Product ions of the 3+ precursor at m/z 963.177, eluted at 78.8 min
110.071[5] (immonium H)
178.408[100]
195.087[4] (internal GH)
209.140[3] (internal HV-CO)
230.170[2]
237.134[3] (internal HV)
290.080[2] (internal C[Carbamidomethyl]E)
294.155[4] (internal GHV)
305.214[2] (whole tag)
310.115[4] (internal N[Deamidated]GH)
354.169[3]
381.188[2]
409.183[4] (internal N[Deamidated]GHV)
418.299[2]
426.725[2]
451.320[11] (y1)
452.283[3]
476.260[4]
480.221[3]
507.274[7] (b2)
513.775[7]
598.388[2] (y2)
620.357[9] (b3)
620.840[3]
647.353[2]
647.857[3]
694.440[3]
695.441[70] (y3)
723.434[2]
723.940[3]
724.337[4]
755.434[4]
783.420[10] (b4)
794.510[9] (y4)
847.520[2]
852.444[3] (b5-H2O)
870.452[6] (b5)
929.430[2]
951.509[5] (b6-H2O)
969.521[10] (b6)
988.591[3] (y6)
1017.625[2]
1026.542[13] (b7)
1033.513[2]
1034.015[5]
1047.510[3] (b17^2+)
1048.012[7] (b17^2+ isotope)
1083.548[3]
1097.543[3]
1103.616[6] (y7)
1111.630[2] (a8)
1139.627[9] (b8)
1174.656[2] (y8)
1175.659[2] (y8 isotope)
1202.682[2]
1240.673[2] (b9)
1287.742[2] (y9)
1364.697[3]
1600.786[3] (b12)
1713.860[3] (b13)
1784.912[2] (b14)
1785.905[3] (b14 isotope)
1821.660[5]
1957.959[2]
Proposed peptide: [TMTpro]-SDIYSVGITAC[Carbamidomethyl]ELAN[Deamidated]GHVPFK[TMTpro] - 99%
Monoisotopic mass: 2886.5083 Da; Intensity explained: 56%; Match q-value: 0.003; Protein match: STE20-related kinase adapter protein alpha (STRADA, Q7RTN6)

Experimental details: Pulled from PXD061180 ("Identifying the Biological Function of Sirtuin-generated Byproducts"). The sample was obtained from Homo sapiens. Sample conditions: strain: HCT116; material: cell lysate; extract: soluble fraction after 48-58 °C heat gradient; multiplexed treatments: water control, O-acetyl-ADP-ribose, ADP-ribose, nicotinamide, NAD, AMP (1 mM each). Proteins were subjected to digestion with trypsin. Spectra were recorded on Orbitrap Fusion Lumos using HCD fragmentation.